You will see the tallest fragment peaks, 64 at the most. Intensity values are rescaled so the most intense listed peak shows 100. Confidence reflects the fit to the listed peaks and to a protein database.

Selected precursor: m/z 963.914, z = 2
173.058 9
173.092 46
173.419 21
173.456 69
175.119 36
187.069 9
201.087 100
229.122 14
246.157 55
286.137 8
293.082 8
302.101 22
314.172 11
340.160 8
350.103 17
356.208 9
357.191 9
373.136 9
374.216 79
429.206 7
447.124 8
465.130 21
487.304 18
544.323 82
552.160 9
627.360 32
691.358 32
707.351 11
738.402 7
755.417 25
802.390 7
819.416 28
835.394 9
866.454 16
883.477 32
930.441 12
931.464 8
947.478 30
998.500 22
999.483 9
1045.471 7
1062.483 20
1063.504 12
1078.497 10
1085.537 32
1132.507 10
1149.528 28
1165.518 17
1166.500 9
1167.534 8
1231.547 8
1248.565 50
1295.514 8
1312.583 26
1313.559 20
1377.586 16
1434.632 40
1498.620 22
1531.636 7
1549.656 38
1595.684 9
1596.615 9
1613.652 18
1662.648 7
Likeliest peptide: AEIDGEM(diox)SDQQM(ox)GLQAR [strong, 90%]
Monoisotopic mass: 1925.8095 Da
Matched intensity: 75%
Backbone bonds with an ion: 14 of 16
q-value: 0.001
Protein: Protein RecA (recA, Q8RFY0)
Measured neutral mass: 1925.813 Da
Residues whose order the peaks leave open: A1-E2, G5-E6
Fragment matches: 175.119: y_1, 246.157: y_2, 374.216: y_3, 487.304: y_4, 544.323: y_5, 691.358: y_6, 819.416: y_7, 947.478: y_8, 1062.483: y_9, 1149.528: y_10, 1312.583: y_11, 1498.620: y_13, 1613.652: y_14, 201.087: b_2, 314.172: b_3, 429.206: b_4, 356.208: y_3-H2O, 357.191: y_3-NH3, 627.360: y_6-CH4SO, 755.417: y_7-CH4SO, 802.390: y_7-NH3, 883.477: y_8-CH4SO, 930.441: y_8-NH3, 998.500: y_9-CH4SO, 1045.471: y_9-NH3, 1085.537: y_10-CH4SO, 1132.507: y_10-NH3, 1248.565: y_11-CH4SO, 1295.514: y_11-NH3, 1434.632: y_13-CH4SO, 1549.656: y_14-CH4SO, 1596.615: y_14-NH3, 173.092: a_2, 293.082: int. EM(diox), 302.101: int. DGE, 350.103: int. GEM(diox), 465.130: int. DGEM(diox)

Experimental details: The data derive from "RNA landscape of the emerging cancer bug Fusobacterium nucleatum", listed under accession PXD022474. The biological source of the sample is Fusobacterium nucleatum subsp. nucleatum ATCC 23726. Sample conditions: strain: ATCC 23726. The protease used was trypsin. How were the spectra acquired? On Orbitrap Fusion, using HCD.